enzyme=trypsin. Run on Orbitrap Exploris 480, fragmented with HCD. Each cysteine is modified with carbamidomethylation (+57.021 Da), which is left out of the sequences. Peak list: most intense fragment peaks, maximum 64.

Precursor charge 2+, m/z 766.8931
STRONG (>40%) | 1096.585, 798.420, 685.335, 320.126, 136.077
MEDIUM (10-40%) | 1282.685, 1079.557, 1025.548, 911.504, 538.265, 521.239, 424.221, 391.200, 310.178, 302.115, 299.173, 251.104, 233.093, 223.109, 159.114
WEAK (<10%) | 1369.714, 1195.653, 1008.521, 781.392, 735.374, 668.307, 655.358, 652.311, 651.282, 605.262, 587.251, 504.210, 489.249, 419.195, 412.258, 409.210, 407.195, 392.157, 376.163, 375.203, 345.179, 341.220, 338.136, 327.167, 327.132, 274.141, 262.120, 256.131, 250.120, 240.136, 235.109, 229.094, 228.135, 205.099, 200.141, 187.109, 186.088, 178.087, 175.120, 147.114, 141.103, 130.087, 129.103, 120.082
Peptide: YSSVANLLFNNYK, 0.99
Modified residues: none
Monoisotopic mass: 1531.7671 Da
Error: +3.0 ppm
Matched intensity: 89%
Cleavages seen: 12 of 12
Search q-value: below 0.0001
Measured neutral mass: 1531.772 Da
Matched peaks: 120.082 is immonium F, 129.103 is y1-H2O+, 130.087 is y1-NH3+, 136.077 is immonium Y, 147.114 is y1+, 159.114 is int. SV-CO, 186.088 is int. AN, 187.109 is int. SV, 200.141 is int. NL-CO, 223.109 is a2+, 228.135 is int. NL, 229.094 is int. NN, 233.093 is b2-H2O+, 251.104 is b2+, 256.131 is int. SSV-H2O, 262.120 is int. FN, 274.141 is int. SSV, 299.173 is int. ANL, 310.178 is y2+, 320.126 is b3-H2O+, 338.136 is b3+, 341.220 is int. NLL, 345.179 is int. SSVA, 375.203 is int. LFN, 376.163 is int. FNN, 391.200 is y6-NH3++, 392.157 is int. NNY, 407.195 is y3-NH3+, 412.258 is int. ANLL, 419.195 is b4-H2O+, 424.221 is y3+, 489.249 is int. LFNN, 521.239 is y4-NH3+, 538.265 is y4+, 605.262 is b6-NH3+, 668.307 is y5-NH3+, 685.335 is y5+, 735.374 is b7+, 781.392 is y6-NH3+, 798.420 is y6+, 911.504 is y7+, 1008.521 is y8-NH3+, 1025.548 is y8+, 1079.557 is y9-NH3+, 1096.585 is y9+, 1195.653 is y10+, 1282.685 is y11+, 1369.714 is y12+